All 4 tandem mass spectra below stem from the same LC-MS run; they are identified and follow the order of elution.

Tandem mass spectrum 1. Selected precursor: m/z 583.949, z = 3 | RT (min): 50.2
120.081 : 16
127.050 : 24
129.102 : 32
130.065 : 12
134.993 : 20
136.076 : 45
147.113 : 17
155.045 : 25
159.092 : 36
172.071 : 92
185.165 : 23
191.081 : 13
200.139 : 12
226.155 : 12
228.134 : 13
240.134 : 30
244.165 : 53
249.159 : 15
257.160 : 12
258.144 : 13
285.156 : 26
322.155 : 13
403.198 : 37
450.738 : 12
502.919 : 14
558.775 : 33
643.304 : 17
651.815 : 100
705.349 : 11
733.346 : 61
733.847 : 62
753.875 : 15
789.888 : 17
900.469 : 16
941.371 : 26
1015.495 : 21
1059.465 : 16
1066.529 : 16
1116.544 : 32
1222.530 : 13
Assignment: GNLYWTDWNREAPK (prob. 99%)
Theoretical neutral mass: 1748.8271 Da
Peaks accounted for: 129.10 = y1-H2O; 136.08 = imm Y; 147.11 = y1; 155.05 = b2-NH3; 159.09 = imm W; 172.07 = b2; 200.14 = int. NL-CO; 226.16 = y2-H2O; 228.13 = int. NL; 244.17 = y2; 257.16 = a3; 285.16 = b3; 450.74 = y7++; 558.78 = y9++; 643.30 = y10-NH3++; 651.82 = y10++; 733.35 = y11++; 733.85 = y11++ isotope; 789.89 = y12++; 900.47 = y7; 1015.50 = y8; 1116.54 = y9

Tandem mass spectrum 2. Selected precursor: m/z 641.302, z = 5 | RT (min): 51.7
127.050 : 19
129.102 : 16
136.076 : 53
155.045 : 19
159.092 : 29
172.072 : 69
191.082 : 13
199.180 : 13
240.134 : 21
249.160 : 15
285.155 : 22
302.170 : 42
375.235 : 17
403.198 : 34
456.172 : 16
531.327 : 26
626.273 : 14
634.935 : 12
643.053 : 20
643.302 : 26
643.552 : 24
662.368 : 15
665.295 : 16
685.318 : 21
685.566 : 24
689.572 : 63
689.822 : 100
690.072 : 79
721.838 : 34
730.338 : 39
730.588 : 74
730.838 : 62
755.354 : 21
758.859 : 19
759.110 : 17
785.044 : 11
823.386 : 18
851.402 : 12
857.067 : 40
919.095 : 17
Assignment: GNLYWTDWNRDNPKIETSYMDGTNRR (prob. 90%)
Theoretical neutral mass: 3201.4686 Da
Peaks accounted for: 136.08 = imm Y; 155.05 = b2-NH3; 159.09 = imm W; 172.07 = b2; 285.16 = b3; 302.17 = y5++; 665.30 = y11++; 721.84 = y12++; 785.04 = y19+++; 823.39 = y20+++; 857.07 = y21+++; 919.10 = y22+++

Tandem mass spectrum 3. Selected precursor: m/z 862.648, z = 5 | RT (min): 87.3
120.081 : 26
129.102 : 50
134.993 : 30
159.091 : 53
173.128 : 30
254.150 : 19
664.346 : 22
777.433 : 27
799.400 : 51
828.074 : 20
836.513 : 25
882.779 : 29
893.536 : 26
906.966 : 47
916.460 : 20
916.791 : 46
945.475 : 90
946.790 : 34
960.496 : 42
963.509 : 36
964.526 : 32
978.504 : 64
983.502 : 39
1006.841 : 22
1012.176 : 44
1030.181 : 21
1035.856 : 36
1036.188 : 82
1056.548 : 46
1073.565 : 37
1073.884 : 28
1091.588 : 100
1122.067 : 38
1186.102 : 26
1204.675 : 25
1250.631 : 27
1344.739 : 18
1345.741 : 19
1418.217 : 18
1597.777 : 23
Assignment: KYSVWIGGSILASLSTFQQMWISKPEYDEAGPSIVHRK (prob. 90%)
Theoretical neutral mass: 4308.2041 Da
Peaks accounted for: 120.08 = imm F; 129.10 = y1-H2O; 159.09 = imm W; 664.35 = b5; 777.43 = b6; 799.40 = y14++; 836.51 = y7; 882.78 = y22+++; 893.54 = y8; 906.97 = y16++; 916.46 = y23+++; 916.79 = y23+++ isotope; 945.48 = y24+++; 960.50 = b9-H2O; 963.51 = y17++; 978.50 = b9; 1012.18 = y26+++; 1035.86 = y27+++; 1036.19 = y27+++ isotope; 1056.55 = y18++; 1091.59 = b10; 1122.07 = y19++; 1186.10 = y20++; 1204.68 = b11; 1344.74 = b13-H2O; 1345.74 = b13-H2O isotope

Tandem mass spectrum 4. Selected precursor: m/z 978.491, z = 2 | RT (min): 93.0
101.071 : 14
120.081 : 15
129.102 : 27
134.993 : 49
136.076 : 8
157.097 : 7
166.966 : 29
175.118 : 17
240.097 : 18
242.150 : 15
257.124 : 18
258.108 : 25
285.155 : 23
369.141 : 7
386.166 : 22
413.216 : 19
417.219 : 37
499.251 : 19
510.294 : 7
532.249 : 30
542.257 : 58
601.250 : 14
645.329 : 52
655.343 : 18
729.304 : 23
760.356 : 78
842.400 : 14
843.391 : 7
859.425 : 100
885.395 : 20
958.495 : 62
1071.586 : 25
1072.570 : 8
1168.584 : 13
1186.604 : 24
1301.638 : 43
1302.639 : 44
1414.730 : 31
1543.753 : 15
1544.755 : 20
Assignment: (carb)-LQQELDDLVVDLDNQR (prob. 99%)
Theoretical neutral mass: 1954.9596 Da
Peaks accounted for: 101.07 = imm Q; 129.10 = a1; 157.10 = b1; 175.12 = y1; 240.10 = int. QE-H2O; 257.12 = int. QQ; 258.11 = int. QE; 285.16 = b2; 386.17 = int. QQE; 413.22 = b3; 417.22 = y3; 499.25 = int. QQEL; 532.25 = y4; 542.26 = b4; 645.33 = y5; 655.34 = b5; 760.36 = y6; 842.40 = y7-NH3; 859.43 = y7; 885.40 = b7; 958.50 = y8; 1071.59 = y9; 1168.58 = y10-H2O; 1186.60 = y10; 1301.64 = y11; 1302.64 = y11 isotope; 1414.73 = y12; 1543.75 = y13; 1544.76 = y13 isotope

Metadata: The sample derives from Homo sapiens. Recorded for this sample: run type: fraction series; material: ureter tissue; clinical group: healthy; extract: whole tissue protein extract, OFFGel isoelectric focusing prefractionation, tryptic digest; method: Q Exactive, 120 min reversed-phase gradient, DDA; fraction: OFFGel fraction 4. Proteins were proteolysed with trypsin. Fragmentation mode: HCD.